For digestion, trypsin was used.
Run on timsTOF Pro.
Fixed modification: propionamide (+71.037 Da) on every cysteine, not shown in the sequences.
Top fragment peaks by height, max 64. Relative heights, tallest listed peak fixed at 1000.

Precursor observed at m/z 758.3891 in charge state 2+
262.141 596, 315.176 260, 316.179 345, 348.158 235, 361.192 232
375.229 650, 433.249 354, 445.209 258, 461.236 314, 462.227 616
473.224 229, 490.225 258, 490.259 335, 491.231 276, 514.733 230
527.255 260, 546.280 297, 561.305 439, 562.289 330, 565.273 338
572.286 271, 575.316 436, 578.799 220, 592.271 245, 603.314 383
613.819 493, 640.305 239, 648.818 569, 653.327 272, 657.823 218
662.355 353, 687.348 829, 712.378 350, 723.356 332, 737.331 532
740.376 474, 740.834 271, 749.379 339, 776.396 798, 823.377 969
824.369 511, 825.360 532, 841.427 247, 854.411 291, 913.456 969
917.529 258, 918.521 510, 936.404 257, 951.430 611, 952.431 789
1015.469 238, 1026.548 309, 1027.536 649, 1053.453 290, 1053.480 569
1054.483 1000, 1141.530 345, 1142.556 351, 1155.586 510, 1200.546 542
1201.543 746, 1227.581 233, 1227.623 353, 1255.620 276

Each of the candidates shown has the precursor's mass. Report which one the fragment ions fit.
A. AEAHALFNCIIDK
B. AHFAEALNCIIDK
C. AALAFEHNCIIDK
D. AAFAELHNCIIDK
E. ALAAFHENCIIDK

Option D: AAFAELHNCIIDK.

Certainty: 99%
Labelled peaks:
262.141	y2+
348.158	internal FAE
361.192	b4+
375.229	y3+
490.225	b5+
514.733	b9++
575.316	a6+
603.314	b6+
613.819	y10++
662.355	y5+
687.348	y11++
712.378	a7+
740.376	b7+
749.379	precursor-H2O++
776.396	y6+
854.411	b8+
913.456	y7+
1026.548	y8+
1141.530	b10+
1155.586	y9+